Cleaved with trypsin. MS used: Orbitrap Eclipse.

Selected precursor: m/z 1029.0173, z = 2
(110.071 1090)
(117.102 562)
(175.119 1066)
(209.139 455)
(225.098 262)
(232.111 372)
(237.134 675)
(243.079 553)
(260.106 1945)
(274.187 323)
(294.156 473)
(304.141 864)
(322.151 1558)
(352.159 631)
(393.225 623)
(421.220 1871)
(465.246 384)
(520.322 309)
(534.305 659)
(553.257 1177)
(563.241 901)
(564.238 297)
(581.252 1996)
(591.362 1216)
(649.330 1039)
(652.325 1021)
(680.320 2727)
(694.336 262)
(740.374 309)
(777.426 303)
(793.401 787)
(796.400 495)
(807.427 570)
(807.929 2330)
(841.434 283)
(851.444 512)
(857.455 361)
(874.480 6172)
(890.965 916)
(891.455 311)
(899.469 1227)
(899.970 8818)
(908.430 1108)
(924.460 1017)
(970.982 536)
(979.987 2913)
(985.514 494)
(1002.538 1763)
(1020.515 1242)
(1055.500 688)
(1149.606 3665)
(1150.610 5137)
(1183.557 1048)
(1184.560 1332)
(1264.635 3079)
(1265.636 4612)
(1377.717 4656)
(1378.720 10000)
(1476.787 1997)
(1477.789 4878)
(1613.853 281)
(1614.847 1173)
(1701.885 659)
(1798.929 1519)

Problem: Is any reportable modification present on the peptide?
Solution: Yes, the peptide carries carbamidomethylation on C2.

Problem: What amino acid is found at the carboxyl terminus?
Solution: Arginine [R].

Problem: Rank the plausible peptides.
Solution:
- VC(cam)PSHVLDFQPGEAFVVR, 0.99

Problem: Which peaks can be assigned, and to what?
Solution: H immonium 110.071, y1 175.119, int HV-CO 209.139, int SH 225.098, a2 232.111, int HV 237.134, b2 260.106, y2 274.187, int PSH-H2O 304.141, int PSH 322.151, int PSHV 421.220, int HVLD 465.246, y4 520.322, int PSHVL 534.305, a5 553.257, b5-H2O 563.241, b5 581.252, y5 591.362, int PSHVLD 649.330, a6 652.325, b6 680.320, y7 777.426, b7 793.401, y14^2 807.427, y8-NH3 857.455, y8 874.480, y16^2 899.469, b8 908.430, y9-NH3 985.514, y9 1002.538, p-NH3^2 1020.515, b9 1055.500, y10 1149.606, y10 13C 1150.610, b10 1183.557, b10 13C 1184.560, y11 1264.635, y11 13C 1265.636, y12 1377.717, y13 1476.787, y14 1613.853

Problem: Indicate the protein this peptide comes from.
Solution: Carbonic anhydrase, chloroplastic (P17067, Pisum sativum), residues 164 to 181 (not unique: other genes encoding it, 1).

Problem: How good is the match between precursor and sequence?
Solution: m/z (calc) = 1029.0173; error = 0.0 ppm.

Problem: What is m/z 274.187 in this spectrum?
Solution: mz=274.187; ion=y2; description=the last 2 residues (VR), charge 1+